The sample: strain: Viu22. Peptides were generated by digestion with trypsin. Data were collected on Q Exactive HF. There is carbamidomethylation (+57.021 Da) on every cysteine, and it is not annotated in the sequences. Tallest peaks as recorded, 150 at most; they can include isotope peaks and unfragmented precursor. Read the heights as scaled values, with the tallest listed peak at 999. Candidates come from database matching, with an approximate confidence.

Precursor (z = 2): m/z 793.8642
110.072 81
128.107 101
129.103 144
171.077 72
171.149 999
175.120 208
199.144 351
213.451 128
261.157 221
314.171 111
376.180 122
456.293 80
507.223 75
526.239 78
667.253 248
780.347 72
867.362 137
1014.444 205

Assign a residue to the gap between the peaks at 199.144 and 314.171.
A difference of 115.027 is observed; it matches aspartate (D), residue mass 115.027.

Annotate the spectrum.
y2 +NK = 261.157, y3 +D = 376.180, y4 +M = 507.223, y5 +C = 667.253, y6 +L = 780.347, y7 +S = 867.362, y8 +F = 1014.444, b2 +VV = 199.144, b3 +D = 314.171, y1-H2O = 129.103, a2 = 171.149

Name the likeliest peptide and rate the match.
VVDSTAFSLCMDNK 0.99